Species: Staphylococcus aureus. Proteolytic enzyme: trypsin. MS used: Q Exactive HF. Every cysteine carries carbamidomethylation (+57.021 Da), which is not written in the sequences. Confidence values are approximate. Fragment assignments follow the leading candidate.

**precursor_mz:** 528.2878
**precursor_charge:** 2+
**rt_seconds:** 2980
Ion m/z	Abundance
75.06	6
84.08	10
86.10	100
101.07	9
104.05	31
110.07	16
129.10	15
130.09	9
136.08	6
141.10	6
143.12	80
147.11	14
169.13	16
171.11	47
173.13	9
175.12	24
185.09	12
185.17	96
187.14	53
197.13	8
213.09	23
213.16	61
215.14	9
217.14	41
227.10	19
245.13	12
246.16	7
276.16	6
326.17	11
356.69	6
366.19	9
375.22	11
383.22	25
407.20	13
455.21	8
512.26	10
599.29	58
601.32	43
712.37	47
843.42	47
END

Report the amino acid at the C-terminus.
Arginine [R].

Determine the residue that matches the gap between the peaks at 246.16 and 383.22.
Gap of 137.06 observed, consistent with residue mass 137.06 for histidine (H).

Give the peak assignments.
y1 +R 175.12, y2 +A 246.16, y3 +H 383.22, y4 +E 512.26, y5 +S 599.29, y6 +L 712.37, y6^2 356.69, y7 +M 843.42, b2 +VL 213.16, y3-NH3 366.19, a2 185.17, internal LM-CO 217.14, internal LM 245.13, immonium L/I 86.10, immonium M 104.05, immonium H 110.07

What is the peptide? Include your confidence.
VLMLSEHAR
Reliability: 99%

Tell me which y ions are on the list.
y1, y2, y3, y4, y5, y6 and y7.

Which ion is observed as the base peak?
mz=86.10; ion=immonium L/I; description=the immonium ion of leucine or isoleucine

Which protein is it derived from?
Fe-S cluster assembly protein SufD (sufD, A0A6G4IRD7), residues 349 to 357 (shared; other genes: 2).